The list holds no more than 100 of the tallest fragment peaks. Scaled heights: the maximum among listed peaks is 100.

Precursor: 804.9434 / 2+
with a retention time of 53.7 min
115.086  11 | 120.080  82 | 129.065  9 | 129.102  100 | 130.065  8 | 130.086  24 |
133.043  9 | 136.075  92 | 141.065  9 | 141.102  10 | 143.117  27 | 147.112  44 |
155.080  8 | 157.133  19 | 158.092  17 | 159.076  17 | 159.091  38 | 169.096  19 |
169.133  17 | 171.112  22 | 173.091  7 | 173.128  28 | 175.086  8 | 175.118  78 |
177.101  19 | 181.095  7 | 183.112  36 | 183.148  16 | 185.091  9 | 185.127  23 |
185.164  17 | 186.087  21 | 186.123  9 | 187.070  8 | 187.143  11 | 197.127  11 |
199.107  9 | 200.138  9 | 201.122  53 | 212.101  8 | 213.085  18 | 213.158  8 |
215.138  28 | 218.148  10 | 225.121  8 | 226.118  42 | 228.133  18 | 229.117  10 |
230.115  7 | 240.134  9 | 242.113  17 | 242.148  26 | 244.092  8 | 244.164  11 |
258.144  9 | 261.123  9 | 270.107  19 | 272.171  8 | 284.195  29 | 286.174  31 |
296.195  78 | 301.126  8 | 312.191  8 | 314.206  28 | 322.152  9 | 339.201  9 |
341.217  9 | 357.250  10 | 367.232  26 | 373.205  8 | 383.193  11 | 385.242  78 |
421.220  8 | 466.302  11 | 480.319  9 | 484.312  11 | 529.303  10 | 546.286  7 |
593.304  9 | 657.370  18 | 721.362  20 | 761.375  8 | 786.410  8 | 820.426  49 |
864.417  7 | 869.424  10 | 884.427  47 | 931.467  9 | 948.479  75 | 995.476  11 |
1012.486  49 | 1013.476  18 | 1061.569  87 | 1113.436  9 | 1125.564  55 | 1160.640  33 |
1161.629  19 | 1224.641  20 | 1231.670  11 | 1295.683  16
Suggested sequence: VTLAVLQYQTAVM(+15.99)R
How sure: near certain, 99%
Mods: oxidation on M13
Molecular formula: C71H121N19O21S
Monoisotopic mass: 1607.8705 Da
Precursor mass error: +1.1 ppm
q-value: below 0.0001
Protein: Coatomer subunit beta' (COPbeta2, B7FZS9)
Location: 599-612
Species: Phaeodactylum tricornutum
Fragment annotation:
y1: 175.118
y2: 322.152
y3: 421.220
y5: 593.304
y6: 721.362
y7: 884.427
y8: 1012.486
y9: 1125.564
y10: 1224.641
y11: 1295.683
b2: 201.122
b3: 314.206
b4: 385.242
b5: 484.312
y1-NH3: 158.092
y5-CH4SO: 529.303
y6-CH4SO: 657.370
y7-CH4SO: 820.426
y8-CH4SO: 948.479
y9-CH4SO: 1061.569
y10-CH4SO: 1160.640
y11-CH4SO: 1231.670
b2-H2O: 183.112
b3-H2O: 296.195
b4-H2O: 367.232
b5-H2O: 466.302
a2: 173.128
a4: 357.250
int. LAV: 284.195
int. TLA: 286.174
int. VLQ: 341.217
immonium Y: 136.075

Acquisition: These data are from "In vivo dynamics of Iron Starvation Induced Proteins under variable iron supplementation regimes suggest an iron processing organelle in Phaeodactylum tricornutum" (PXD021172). Sample source (organism): Phaeodactylum tricornutum. Recorded for this sample: material: cells. Enzyme: trypsin. Acquisition was done on Q Exactive Plus.